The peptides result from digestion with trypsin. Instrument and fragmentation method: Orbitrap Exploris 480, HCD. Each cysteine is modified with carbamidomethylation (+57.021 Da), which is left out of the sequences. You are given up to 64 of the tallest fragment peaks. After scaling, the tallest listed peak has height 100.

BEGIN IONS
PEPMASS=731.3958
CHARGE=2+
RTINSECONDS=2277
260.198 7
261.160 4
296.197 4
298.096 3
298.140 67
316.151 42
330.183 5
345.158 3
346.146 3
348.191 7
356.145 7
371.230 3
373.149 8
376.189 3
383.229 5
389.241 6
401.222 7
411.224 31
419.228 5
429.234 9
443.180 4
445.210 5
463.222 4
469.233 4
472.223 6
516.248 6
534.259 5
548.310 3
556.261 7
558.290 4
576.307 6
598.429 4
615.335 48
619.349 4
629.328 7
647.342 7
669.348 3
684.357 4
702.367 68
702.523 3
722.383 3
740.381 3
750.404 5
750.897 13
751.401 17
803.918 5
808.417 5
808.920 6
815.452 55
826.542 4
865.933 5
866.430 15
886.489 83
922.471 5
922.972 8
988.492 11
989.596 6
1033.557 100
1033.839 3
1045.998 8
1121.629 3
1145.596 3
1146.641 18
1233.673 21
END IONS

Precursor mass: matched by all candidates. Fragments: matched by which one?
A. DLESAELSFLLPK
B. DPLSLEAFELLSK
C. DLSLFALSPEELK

Choose C, DLSLFALSPEELK. Tally of matched b and y ions: 1 for A, 0 for B and 13 for C.

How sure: 99%
Annotation: 260.198 is y2+ | 389.241 is y3+ | 615.335 is y5+ | 702.367 is y6+ | 815.452 is y7+ | 886.489 is y8+ | 1033.557 is y9+ | 1146.641 is y10+ | 1233.673 is y11+ | 316.151 is b3+ | 429.234 is b4+ | 576.307 is b5+ | 647.342 is b6+ | 371.230 is y3-H2O+ | 684.357 is y6-H2O+ | 298.140 is b3-H2O+ | 411.224 is b4-H2O+ | 558.290 is b5-H2O+ | 629.328 is b6-H2O+ | 548.310 is a5+ | 619.349 is a6+ | 261.160 is internal LF | 330.183 is internal SLF-H2O | 348.191 is internal SLF | 356.145 is internal PEE | 419.228 is internal SLFA | 443.180 is internal SPEE | 469.233 is internal PEEL